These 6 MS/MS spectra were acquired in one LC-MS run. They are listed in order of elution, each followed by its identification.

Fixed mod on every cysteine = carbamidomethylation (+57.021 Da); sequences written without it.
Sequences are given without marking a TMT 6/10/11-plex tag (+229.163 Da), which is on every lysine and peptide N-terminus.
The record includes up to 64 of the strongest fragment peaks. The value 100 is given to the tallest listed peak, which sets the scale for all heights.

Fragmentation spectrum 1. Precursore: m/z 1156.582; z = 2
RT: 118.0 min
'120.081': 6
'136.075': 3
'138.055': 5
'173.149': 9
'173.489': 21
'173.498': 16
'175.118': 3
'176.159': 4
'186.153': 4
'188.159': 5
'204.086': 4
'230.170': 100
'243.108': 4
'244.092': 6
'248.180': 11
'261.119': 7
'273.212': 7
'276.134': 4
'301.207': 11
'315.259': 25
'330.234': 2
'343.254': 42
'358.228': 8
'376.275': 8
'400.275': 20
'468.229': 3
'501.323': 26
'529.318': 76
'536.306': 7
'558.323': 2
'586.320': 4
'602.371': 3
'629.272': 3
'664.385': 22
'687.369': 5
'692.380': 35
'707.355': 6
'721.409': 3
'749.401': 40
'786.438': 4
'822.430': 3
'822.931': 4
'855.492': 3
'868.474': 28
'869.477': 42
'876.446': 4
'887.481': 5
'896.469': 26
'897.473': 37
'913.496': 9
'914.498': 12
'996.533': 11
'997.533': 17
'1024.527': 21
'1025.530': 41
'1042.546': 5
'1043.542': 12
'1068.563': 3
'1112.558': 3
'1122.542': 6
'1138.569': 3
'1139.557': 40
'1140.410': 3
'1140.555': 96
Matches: {"AGPMTVTVGETCTLECK": "90%"}
Intensity explained: 31%
Marked peaks:
'120.081': 6 none
'136.075': 3 none
'138.055': 5 none
'173.149': 9 none
'173.489': 21 none
'173.498': 16 none
'175.118': 3 none
'176.159': 4 none
'186.153': 4 none
'188.159': 5 none
'204.086': 4 none
'230.170': 100 tag ion
'243.108': 4 none
'244.092': 6 none
'248.180': 11 none
'261.119': 7 none
'273.212': 7 a1
'276.134': 4 none
'301.207': 11 b1
'315.259': 25 none
'330.234': 2 a2
'343.254': 42 none
'358.228': 8 b2
'376.275': 8 y1
'400.275': 20 none
'468.229': 3 none
'501.323': 26 none
'529.318': 76 none
'536.306': 7 y2
'558.323': 2 a4
'586.320': 4 b4
'602.371': 3 none
'629.272': 3 none
'664.385': 22 none
'687.369': 5 b5
'692.380': 35 none
'707.355': 6 none
'721.409': 3 none
'749.401': 40 none
'786.438': 4 b6
'822.430': 3 none
'822.931': 4 none
'855.492': 3 none
'868.474': 28 none
'869.477': 42 b7-H2O
'876.446': 4 none
'887.481': 5 b7
'896.469': 26 none
'897.473': 37 none
'913.496': 9 none
'914.498': 12 none
'996.533': 11 none
'997.533': 17 none
'1024.527': 21 none
'1025.530': 41 none
'1042.546': 5 none
'1043.542': 12 none
'1068.563': 3 none
'1112.558': 3 none
'1122.542': 6 y7-H2O
'1138.569': 3 none
'1139.557': 40 none
'1140.410': 3 none
'1140.555': 96 y7

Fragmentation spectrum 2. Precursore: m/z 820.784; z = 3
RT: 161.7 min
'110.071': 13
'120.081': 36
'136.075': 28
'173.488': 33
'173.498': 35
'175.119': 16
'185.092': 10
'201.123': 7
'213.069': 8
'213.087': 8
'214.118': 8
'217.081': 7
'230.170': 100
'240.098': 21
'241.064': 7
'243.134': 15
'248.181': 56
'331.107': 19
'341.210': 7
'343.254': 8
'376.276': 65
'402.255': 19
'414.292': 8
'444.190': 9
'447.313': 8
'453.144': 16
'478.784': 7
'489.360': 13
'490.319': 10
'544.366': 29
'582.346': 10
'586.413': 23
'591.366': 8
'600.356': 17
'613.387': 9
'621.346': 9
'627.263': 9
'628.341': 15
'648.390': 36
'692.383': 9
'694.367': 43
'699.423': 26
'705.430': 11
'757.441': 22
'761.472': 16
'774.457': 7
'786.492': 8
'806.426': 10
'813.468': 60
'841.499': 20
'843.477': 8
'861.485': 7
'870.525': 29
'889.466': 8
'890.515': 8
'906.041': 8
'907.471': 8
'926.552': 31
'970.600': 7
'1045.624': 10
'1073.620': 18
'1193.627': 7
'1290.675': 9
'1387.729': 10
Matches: {"ATPTVNLFPPSSEELGTNK": "99%"}
Intensity explained: 47%
Marked peaks:
'110.071': 13 none
'120.081': 36 Imm-F
'136.075': 28 none
'173.488': 33 none
'173.498': 35 none
'175.119': 16 none
'185.092': 10 none
'201.123': 7 none
'213.069': 8 none
'213.087': 8 none
'214.118': 8 none
'217.081': 7 none
'230.170': 100 tag ion
'240.098': 21 none
'241.064': 7 none
'243.134': 15 none
'248.181': 56 none
'331.107': 19 none
'341.210': 7 none
'343.254': 8 none
'376.276': 65 y1
'402.255': 19 b2
'414.292': 8 none
'444.190': 9 none
'447.313': 8 none
'453.144': 16 none
'478.784': 7 none
'489.360': 13 none
'490.319': 10 y2
'544.366': 29 none
'582.346': 10 b4-H2O
'586.413': 23 none
'591.366': 8 y3
'600.356': 17 b4
'613.387': 9 none
'621.346': 9 none
'627.263': 9 int(PPSSEE)
'628.341': 15 none
'648.390': 36 y4
'692.383': 9 none
'694.367': 43 y11^2
'699.423': 26 b5
'705.430': 11 none
'757.441': 22 none
'761.472': 16 y5
'774.457': 7 none
'786.492': 8 none
'806.426': 10 none
'813.468': 60 b6
'841.499': 20 none
'843.477': 8 none
'861.485': 7 none
'870.525': 29 none
'889.466': 8 none
'890.515': 8 y6
'906.041': 8 none
'907.471': 8 none
'926.552': 31 b7
'970.600': 7 none
'1045.624': 10 a8
'1073.620': 18 b8
'1193.627': 7 y9
'1290.675': 9 y10
'1387.729': 10 y11

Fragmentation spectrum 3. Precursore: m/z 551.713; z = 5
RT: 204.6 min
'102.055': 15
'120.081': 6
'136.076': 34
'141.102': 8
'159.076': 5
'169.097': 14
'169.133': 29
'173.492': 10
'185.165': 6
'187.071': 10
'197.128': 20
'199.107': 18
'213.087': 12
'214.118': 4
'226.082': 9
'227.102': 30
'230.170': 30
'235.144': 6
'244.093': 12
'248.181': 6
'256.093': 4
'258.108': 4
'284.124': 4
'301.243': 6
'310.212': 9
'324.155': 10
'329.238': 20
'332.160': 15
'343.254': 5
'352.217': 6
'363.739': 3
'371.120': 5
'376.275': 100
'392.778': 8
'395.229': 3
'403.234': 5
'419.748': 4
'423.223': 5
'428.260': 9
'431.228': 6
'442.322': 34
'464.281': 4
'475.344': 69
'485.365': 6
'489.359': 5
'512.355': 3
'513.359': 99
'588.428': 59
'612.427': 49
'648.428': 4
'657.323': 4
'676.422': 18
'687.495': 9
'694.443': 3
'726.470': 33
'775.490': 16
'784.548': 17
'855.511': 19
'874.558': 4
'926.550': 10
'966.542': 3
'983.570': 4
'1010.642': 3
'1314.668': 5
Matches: {"VLAVNEAGESDPAYVPEPVLVK": "99%"}
Intensity explained: 86%
Marked peaks:
'102.055': 15 Imm-E
'120.081': 6 none
'136.076': 34 Imm-Y
'141.102': 8 int(PA-CO)
'159.076': 5 int(GE-CO)
'169.097': 14 int(PA)
'169.133': 29 int(VP-CO)
'173.492': 10 none
'185.165': 6 none
'187.071': 10 int(GE)
'197.128': 20 int(VP)
'199.107': 18 int(PE-CO)
'213.087': 12 int(DP)
'214.118': 4 int(VN)
'226.082': 9 int(NE-H2O)
'227.102': 30 int(PE)
'230.170': 30 tag ion
'235.144': 6 none
'244.093': 12 int(NE)
'248.181': 6 none
'256.093': 4 none
'258.108': 4 int(EAG)
'284.124': 4 int(DPA)
'301.243': 6 a1
'310.212': 9 int(PVL)
'324.155': 10 int(PEP)
'329.238': 20 b1
'332.160': 15 int(PAY)
'343.254': 5 none
'352.217': 6 none
'363.739': 3 none
'371.120': 5 none
'376.275': 100 y1
'392.778': 8 y5^2
'395.229': 3 none
'403.234': 5 none
'419.748': 4 none
'423.223': 5 int(VPEP)
'428.260': 9 none
'431.228': 6 int(PAYV)
'442.322': 34 b2
'464.281': 4 none
'475.344': 69 y2
'485.365': 6 a3
'489.359': 5 none
'512.355': 3 none
'513.359': 99 b3
'588.428': 59 y3
'612.427': 49 b4
'648.428': 4 none
'657.323': 4 int(PAYVPE)
'676.422': 18 none
'687.495': 9 y4
'694.443': 3 none
'726.470': 33 b5
'775.490': 16 none
'784.548': 17 y5
'855.511': 19 b6
'874.558': 4 none
'926.550': 10 b7
'966.542': 3 b8-NH3
'983.570': 4 b8
'1010.642': 3 y7
'1314.668': 5 b11

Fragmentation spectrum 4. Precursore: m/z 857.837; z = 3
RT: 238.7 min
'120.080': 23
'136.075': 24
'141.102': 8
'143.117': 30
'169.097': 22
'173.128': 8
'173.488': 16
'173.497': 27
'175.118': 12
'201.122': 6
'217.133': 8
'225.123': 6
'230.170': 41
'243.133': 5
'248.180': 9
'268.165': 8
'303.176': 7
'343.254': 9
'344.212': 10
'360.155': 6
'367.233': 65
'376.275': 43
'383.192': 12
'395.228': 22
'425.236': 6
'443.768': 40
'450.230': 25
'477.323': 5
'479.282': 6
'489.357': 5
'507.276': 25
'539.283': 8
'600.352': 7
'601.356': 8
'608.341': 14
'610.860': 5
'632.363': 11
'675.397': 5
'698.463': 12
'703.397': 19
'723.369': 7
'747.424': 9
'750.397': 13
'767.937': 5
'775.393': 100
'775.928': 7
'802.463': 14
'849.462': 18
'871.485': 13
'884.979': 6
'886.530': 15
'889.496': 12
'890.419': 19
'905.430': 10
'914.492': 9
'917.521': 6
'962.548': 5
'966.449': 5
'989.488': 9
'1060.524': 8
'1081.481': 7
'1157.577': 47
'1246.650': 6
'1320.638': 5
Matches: {"LLLEAQAATGFLLDPAKGER": "90%"}
Intensity explained: 16%
Marked peaks:
'120.080': 23 Imm-F
'136.075': 24 none
'141.102': 8 none
'143.117': 30 none
'169.097': 22 none
'173.128': 8 none
'173.488': 16 none
'173.497': 27 none
'175.118': 12 y1
'201.122': 6 none
'217.133': 8 none
'225.123': 6 none
'230.170': 41 tag ion
'243.133': 5 none
'248.180': 9 none
'268.165': 8 none
'303.176': 7 none
'343.254': 9 b1
'344.212': 10 none
'360.155': 6 none
'367.233': 65 none
'376.275': 43 none
'383.192': 12 none
'395.228': 22 none
'425.236': 6 none
'443.768': 40 y6^2
'450.230': 25 none
'477.323': 5 none
'479.282': 6 none
'489.357': 5 none
'507.276': 25 none
'539.283': 8 none
'600.352': 7 none
'601.356': 8 none
'608.341': 14 none
'610.860': 5 none
'632.363': 11 none
'675.397': 5 none
'698.463': 12 b4
'703.397': 19 none
'723.369': 7 none
'747.424': 9 none
'750.397': 13 none
'767.937': 5 none
'775.393': 100 none
'775.928': 7 none
'802.463': 14 none
'849.462': 18 none
'871.485': 13 none
'884.979': 6 none
'886.530': 15 y6
'889.496': 12 none
'890.419': 19 none
'905.430': 10 none
'914.492': 9 none
'917.521': 6 none
'962.548': 5 none
'966.449': 5 none
'989.488': 9 none
'1060.524': 8 none
'1081.481': 7 none
'1157.577': 47 none
'1246.650': 6 none
'1320.638': 5 none

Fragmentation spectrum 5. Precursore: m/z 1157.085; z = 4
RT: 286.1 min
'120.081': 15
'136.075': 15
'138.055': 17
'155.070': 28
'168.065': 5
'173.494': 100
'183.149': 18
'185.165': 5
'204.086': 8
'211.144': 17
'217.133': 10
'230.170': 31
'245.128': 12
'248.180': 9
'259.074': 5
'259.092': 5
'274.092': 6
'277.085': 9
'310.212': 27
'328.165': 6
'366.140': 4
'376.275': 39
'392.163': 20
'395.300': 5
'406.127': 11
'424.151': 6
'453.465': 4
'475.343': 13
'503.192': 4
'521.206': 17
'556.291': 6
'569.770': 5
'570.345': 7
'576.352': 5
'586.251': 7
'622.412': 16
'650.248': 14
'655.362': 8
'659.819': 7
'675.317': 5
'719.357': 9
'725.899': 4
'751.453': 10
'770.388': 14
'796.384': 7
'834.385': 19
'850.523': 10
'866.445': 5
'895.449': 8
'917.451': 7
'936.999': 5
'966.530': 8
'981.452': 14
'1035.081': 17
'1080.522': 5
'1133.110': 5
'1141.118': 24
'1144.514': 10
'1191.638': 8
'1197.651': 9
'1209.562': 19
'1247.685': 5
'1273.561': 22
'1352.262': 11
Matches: {"M[Oxidation]NEVDFYEPFM[Oxidation]EEPIVIPDKPYTEEEIVEFVK": "90%"}
Intensity explained: 55%
Marked peaks:
'120.081': 15 Imm-F
'136.075': 15 Imm-Y
'138.055': 17 none
'155.070': 28 none
'168.065': 5 none
'173.494': 100 none
'183.149': 18 none
'185.165': 5 none
'204.086': 8 none
'211.144': 17 none
'217.133': 10 none
'230.170': 31 tag ion
'245.128': 12 none
'248.180': 9 none
'259.074': 5 none
'259.092': 5 none
'274.092': 6 none
'277.085': 9 none
'310.212': 27 int(PIV)
'328.165': 6 none
'366.140': 4 none
'376.275': 39 y1
'392.163': 20 int(PFM[Oxidation])
'395.300': 5 none
'406.127': 11 int(M[Oxidation]EE)
'424.151': 6 int(FM[Oxidation]E)
'453.465': 4 none
'475.343': 13 y2
'503.192': 4 none
'521.206': 17 int(EPFM[Oxidation])
'556.291': 6 b3-CH4SO
'569.770': 5 none
'570.345': 7 int(PDK)
'576.352': 5 none
'586.251': 7 none
'622.412': 16 y3
'650.248': 14 int(PFM[Oxidation]EE)
'655.362': 8 b4-CH4SO
'659.819': 7 none
'675.317': 5 none
'719.357': 9 b4
'725.899': 4 none
'751.453': 10 y4
'770.388': 14 b5-CH4SO
'796.384': 7 none
'834.385': 19 b5
'850.523': 10 y5
'866.445': 5 none
'895.449': 8 none
'917.451': 7 b6-CH4SO
'936.999': 5 none
'966.530': 8 none
'981.452': 14 b6
'1035.081': 17 y13^2
'1080.522': 5 b7-CH4SO
'1133.110': 5 none
'1141.118': 24 y15^2
'1144.514': 10 b7
'1191.638': 8 none
'1197.651': 9 y16^2
'1209.562': 19 b8-CH4SO
'1247.685': 5 none
'1273.561': 22 b8
'1352.262': 11 y19^2

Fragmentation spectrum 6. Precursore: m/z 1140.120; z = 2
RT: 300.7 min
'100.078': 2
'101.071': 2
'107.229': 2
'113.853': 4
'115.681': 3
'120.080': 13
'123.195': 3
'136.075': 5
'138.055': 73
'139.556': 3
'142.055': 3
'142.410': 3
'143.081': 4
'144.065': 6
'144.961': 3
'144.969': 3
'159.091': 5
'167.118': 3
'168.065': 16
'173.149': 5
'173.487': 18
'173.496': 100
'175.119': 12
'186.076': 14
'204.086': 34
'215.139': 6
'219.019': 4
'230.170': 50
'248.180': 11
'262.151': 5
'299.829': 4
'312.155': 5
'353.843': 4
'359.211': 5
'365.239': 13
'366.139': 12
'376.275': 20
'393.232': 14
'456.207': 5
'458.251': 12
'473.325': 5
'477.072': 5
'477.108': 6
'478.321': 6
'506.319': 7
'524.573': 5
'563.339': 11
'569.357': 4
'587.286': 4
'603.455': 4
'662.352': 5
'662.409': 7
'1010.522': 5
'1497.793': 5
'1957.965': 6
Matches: {"YLGVSSPFLAEVLSEPWR": "90%"}
Intensity explained: 27%
Marked peaks:
'100.078': 2 none
'101.071': 2 none
'107.229': 2 none
'113.853': 4 none
'115.681': 3 none
'120.080': 13 Imm-F
'123.195': 3 none
'136.075': 5 Imm-Y
'138.055': 73 none
'139.556': 3 none
'142.055': 3 none
'142.410': 3 none
'143.081': 4 none
'144.065': 6 none
'144.961': 3 none
'144.969': 3 none
'159.091': 5 Imm-W
'167.118': 3 none
'168.065': 16 none
'173.149': 5 none
'173.487': 18 none
'173.496': 100 none
'175.119': 12 y1
'186.076': 14 none
'204.086': 34 none
'215.139': 6 none
'219.019': 4 none
'230.170': 50 tag ion
'248.180': 11 none
'262.151': 5 none
'299.829': 4 none
'312.155': 5 none
'353.843': 4 none
'359.211': 5 none
'365.239': 13 a1
'366.139': 12 none
'376.275': 20 none
'393.232': 14 b1
'456.207': 5 none
'458.251': 12 y3
'473.325': 5 none
'477.072': 5 none
'477.108': 6 none
'478.321': 6 a2
'506.319': 7 b2
'524.573': 5 none
'563.339': 11 b3
'569.357': 4 none
'587.286': 4 y4
'603.455': 4 none
'662.352': 5 none
'662.409': 7 b4
'1010.522': 5 none
'1497.793': 5 none
'1957.965': 6 none

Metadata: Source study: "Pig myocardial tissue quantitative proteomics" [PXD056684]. This one is from Sus scrofa domesticus. The sample: strain: Large White; material: myocardial tissue. enzyme=trypsin. Precursors were fragmented using HCD; instrument: Orbitrap Fusion.